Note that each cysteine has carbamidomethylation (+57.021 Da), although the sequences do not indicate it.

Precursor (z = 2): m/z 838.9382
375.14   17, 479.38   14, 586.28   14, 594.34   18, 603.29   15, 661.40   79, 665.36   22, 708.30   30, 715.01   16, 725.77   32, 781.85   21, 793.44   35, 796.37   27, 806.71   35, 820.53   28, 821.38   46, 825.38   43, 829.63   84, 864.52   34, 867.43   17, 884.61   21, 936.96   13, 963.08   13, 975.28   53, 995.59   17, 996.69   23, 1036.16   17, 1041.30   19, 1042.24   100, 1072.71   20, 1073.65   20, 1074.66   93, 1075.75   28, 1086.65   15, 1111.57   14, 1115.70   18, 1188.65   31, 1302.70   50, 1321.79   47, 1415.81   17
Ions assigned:
375.14 b3
479.38 y4
586.28 b5-17
594.34 y5
603.29 b5
665.36 y6
708.30 y13^2+
781.85 y14^2+
793.44 y7
796.37 b7-17
829.63 precursor-18^2+
864.52 y8
867.43 b8-17
884.61 b8
995.59 b9-17
1074.66 y10
1075.75 y10 13C
1188.65 y11
1302.70 y12
1415.81 y13
Proposed sequence: NFINNPLAQADWAAK[Label:2H(4)]
How sure: firm, 99%
Elemental formula: C76H109[2H]4N21O22 | Theoretical neutral mass: 1675.8620 Da | Mass error: -0.1 ppm | Bond coverage: 10 of 14 | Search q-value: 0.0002 | Source protein: Myosin-9 (MYH9, P35579) | Location: 15-29 | Organism: Homo sapiens | Order not fixed by the main ion series: P6-L7, W12-K15

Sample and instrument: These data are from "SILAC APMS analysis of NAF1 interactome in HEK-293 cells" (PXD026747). The sample comes from Homo sapiens. Sample details: strain: Flp-In T-REx 293; material: cells; time: 3 h induction. The digesting enzyme was trypsin. Instrument = LTQ Orbitrap Elite. Low-resolution MS/MS; allow 0.5 m/z on fragment masses.